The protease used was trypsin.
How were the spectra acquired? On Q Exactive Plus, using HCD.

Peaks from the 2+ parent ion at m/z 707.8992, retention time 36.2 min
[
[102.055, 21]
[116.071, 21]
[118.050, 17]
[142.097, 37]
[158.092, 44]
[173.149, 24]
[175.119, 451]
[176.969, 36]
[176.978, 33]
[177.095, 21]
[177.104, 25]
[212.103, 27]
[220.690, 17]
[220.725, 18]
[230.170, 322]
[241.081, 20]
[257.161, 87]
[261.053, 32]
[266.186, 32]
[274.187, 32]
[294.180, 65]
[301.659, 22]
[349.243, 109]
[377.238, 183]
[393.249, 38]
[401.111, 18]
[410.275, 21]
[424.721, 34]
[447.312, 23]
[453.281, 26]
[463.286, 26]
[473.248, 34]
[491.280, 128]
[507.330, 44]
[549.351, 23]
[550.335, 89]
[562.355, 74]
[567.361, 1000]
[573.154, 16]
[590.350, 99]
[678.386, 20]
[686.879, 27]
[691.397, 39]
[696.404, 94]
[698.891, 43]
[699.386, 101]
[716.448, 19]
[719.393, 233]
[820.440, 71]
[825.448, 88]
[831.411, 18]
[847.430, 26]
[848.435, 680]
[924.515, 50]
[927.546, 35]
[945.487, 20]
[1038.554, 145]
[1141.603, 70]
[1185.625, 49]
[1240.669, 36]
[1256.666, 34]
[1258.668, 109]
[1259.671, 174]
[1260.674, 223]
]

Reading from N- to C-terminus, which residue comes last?
It is arginine (R).

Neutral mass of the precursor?
Subtract 1.00728 from the m/z and multiply the result by 2: 1413.784 Da.

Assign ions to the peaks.
| m/z | ion |
|---|---|
| 175.12 | y1+ |
| 274.19 | y2+ |
| 567.36 | y5+ |
| 696.40 | y6+ |
| 825.45 | y7+ |
| 924.52 | y8+ |
| 1038.55 | y9+ |
| 377.24 | b1+ |
| 491.28 | b2+ |
| 590.35 | b3+ |
| 719.39 | b4+ |
| 848.44 | b5+ |
| 945.49 | b6+ |
| 1141.60 | b8+ |
| 1240.67 | b9+ |
| 158.09 | y1-NH3+ |
| 257.16 | y2-NH3+ |
| 453.28 | y4-NH3+ |
| 550.34 | y5-NH3+ |
| 678.39 | y6-H2O+ |
| 831.41 | b5-NH3+ |
| 349.24 | a1+ |
| 463.29 | a2+ |
| 562.36 | a3+ |
| 691.40 | a4+ |
| 820.44 | a5+ |
| 698.89 | prec-H2O++ |
| 699.39 | prec-NH3++ |
| 294.18 | internal PPV |
| 393.25 | internal PPVV |
| 102.06 | Imm-E |
| 230.17 | whole tag |

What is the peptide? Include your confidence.
(tmt)-FNVEEPPVVR, probability 0.99

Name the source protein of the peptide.
CoB--CoM heterodisulfide reductase iron-sulfur subunit A family protein (E8L03_01880, A0ABX6NAY8), residues 429 to 438; the same sequence is also encoded elsewhere (other genes: 1).